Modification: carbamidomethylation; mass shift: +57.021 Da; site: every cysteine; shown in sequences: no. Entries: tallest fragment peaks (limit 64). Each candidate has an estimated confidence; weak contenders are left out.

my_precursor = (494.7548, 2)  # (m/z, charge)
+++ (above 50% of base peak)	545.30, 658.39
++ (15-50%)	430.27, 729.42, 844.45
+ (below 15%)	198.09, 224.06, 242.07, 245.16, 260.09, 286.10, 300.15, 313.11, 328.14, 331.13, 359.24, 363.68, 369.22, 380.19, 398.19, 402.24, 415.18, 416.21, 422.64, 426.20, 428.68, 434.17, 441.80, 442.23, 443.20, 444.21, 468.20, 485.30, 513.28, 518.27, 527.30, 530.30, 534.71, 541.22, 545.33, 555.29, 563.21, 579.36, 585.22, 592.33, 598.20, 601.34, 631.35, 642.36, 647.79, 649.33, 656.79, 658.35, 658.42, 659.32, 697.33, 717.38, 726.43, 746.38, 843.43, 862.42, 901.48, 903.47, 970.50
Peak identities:
242.07: b3-H2O
260.09: b3
313.11: b4-H2O
331.13: b4
359.24: y3
415.18: internal-DALD
426.20: b5-H2O
430.27: y4
444.21: b5
527.30: y5-H2O
541.22: b6-H2O
545.30: y5
658.39: y6
729.42: y7
844.45: y8
901.48: y9
First choice: SGDALDAIAR
Estimated confidence: 99%
Mods: none
Matched intensity: 72%
Cleavages seen: 7 of 9
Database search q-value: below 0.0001
Organism: Caulobacter vibrioides
Precursor neutral mass: 987.495 Da
Peptide ends: one end was not made by the enzyme
Residues the ladder does not order: I8-R10

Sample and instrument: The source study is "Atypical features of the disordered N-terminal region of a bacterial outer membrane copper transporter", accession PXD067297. Organism of origin: Caulobacter vibrioides NA1000. Proteolysis: trypsin. MS instrument: timsTOF Pro.